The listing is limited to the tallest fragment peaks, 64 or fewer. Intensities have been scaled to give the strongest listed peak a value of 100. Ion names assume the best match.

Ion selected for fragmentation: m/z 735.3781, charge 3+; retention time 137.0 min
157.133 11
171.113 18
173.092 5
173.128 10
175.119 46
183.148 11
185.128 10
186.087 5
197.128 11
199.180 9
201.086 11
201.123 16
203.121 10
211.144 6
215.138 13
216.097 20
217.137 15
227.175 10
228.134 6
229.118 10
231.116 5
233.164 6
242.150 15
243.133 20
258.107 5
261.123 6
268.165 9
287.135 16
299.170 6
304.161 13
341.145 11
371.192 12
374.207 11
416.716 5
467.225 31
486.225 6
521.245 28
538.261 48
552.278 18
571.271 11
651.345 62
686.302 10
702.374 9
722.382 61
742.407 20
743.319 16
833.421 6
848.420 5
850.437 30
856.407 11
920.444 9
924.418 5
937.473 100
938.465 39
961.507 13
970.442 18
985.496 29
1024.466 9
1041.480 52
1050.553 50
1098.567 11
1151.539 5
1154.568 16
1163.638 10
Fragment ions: 157.133 (internal AL-28), 171.113 (b(2)), 173.092 (internal AE-28), 173.128 (internal LS-28), 175.119 (y(1)), 185.128 (internal AL), 186.087 (internal NA), 199.180 (internal LL-28), 201.086 (internal AE), 201.123 (internal LS), 216.097 (internal SQ), 227.175 (internal LL), 228.134 (internal IN), 242.150 (b(3)), 258.107 (internal GAE), 261.123 (y(4)-17^2+), 287.135 (y(2)-17), 299.170 (internal INA), 304.161 (y(2)), 371.192 (b(4)), 416.716 (y(7)-18^2+), 467.225 (y(3)), 538.261 (y(4)), 571.271 (b(6)), 651.345 (y(5)), 686.302 (b(7)), 722.382 (y(6)), 743.319 (b(8)), 833.421 (y(7)-17), 850.437 (y(7)), 856.407 (b(9)), 920.444 (y(8)-17), 937.473 (y(8)), 970.442 (b(10)), 1024.466 (b(11)-17), 1041.480 (b(11)), 1050.553 (y(9)), 1154.568 (b(12)), 1163.638 (y(10))
Candidates:
- LGAEAEDGINALLSQALAYER (0.99)
Mods: none | Calculated monoisotopic mass: 2203.1121 Da | Bond coverage: 18 of 20 | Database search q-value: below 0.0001 | Species: Ruegeria pomeroyi | Observed mass: 2203.112 Da | Residues the ladder does not order: L1-G2, A5-E6
Further peaks fit a co-eluting peptide: MIETPYLLFLGDAPDQLAAK (3+), giving 742.407 (y(7)), 848.420 (b(7)), 961.507 (b(8)), 985.496 (y(10))

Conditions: The study covers Alteromonas macleodii and Ruegeria pomeroyi DSS-3. Recorded for this sample: strain: DSS-3; material: cells; medium: acetate. Digestion enzyme: trypsin. Instrument for these spectra: Orbitrap Fusion.